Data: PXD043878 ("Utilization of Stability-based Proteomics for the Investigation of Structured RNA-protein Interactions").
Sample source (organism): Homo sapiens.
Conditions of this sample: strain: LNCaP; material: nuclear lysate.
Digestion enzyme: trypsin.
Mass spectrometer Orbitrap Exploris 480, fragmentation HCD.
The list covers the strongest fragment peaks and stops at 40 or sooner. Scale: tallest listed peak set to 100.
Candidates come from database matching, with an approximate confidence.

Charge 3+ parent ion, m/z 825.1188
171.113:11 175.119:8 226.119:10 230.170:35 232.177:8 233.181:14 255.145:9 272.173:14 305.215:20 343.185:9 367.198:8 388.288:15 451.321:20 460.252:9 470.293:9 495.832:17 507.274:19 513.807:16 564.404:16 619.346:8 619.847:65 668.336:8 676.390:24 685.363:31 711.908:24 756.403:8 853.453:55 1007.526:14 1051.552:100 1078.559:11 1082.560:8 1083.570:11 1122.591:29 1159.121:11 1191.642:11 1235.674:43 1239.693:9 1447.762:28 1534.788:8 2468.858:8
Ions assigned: 175.119 (y1+ +R) | 272.173 (y2+ +P) | 460.252 (y4+ +ST) | 685.363 (y6+ +PQ) | 343.185 (y6++) | 756.403 (y7+ +A) | 853.453 (y8+ +P) | 1051.552 (y10+ +PT) | 1122.591 (y11+ +A) | 1235.674 (y12+ +L) | 1447.762 (y14+ +PD) | 1534.788 (y15+ +S) | 507.274 (b2+ +(+304.21)-SD) | 470.293 (b3++ +K(+304.21)) | 513.807 (b4++ +S) | 619.847 (b6++ +PD) | 676.390 (b7++ +L) | 711.908 (b8++ +A) | 255.145 (y2-NH3+) | 668.336 (y6-NH3+) | 226.119 (internal-PQ) | 367.198 (internal-APTP) | 305.215 (cleaved tag)
Peptide matches: {"(+304.21)-SDK(+304.21)SPDLAPTPAPQSTPR": "confident"}
Error: -5.0 ppm | Backbone bonds with an ion: 12 of 17 | Source protein: Eukaryotic translation initiation factor 2A (EIF2A, Q9BY44) | Precursor neutral mass: 2472.335 Da | Order taken from the database: S1-D2, P5-D6, P9-T10, P13-Q14, S15-T16